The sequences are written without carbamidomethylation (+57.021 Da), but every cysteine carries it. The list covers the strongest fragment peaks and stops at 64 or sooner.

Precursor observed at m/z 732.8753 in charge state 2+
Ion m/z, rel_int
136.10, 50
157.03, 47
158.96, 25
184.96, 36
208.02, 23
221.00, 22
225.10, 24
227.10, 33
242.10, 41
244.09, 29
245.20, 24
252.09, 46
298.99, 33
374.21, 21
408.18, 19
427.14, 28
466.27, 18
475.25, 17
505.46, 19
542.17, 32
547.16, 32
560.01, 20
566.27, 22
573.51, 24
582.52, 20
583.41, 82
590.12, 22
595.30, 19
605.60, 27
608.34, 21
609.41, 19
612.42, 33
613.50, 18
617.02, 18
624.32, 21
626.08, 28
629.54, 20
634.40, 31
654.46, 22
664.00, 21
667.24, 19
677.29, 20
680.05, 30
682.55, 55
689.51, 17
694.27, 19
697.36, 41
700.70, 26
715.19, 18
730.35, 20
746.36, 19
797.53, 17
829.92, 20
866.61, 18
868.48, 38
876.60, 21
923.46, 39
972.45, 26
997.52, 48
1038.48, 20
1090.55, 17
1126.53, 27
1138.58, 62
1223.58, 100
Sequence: LQPEEADVPAYPK[Label:13C(6)15N(2)]
Assignment confidence: 99%
Alternatives: nothing close
Chemical formula: C60[13C]6H101N13[15N]2O22
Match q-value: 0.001
Source protein: Death-inducer obliterator 1 (DIDO1, Q9BTC0)
Neutral mass: 1463.736 Da
Order taken from the database: L1-Q2, P9-Y11, P12-K13
Matched peaks: 136.10 Imm-Y, 225.10 b2-NH3, 242.10 b2, 252.09 y2, 566.27 y5-NH3, 583.41 y5, 612.42 y11++, 682.55 y6, 797.53 y7, 868.48 y8, 997.52 y9, 1126.53 y10, 1223.58 y11

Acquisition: The sample was taken from Homo sapiens. The study maps the human mitochondrial TOM complex interactome and identifies TRABD as a new interactor. In this dataset, HEK293 cells were treated with TRABD siRNA or non-targeting siRNA, SILAC labelled, and lysates were mixed to measure the effect of TRABD knockdown on the cellular proteome, in four biological replicates with a label switch. The sample: strain: HEK293 Flp-In T-REx; material: whole cell lysate; medium: SILAC DMEM high glucose with 10% dialyzed FBS; time: 72 h after siRNA transfection; silac mix: TRABD siRNA versus non-targeting siRNA. Protease: trypsin. Fragmentation was carried out by HCD, with Orbitrap Ascend as the instrument. Expect fragment mass errors of up to 0.5 m/z.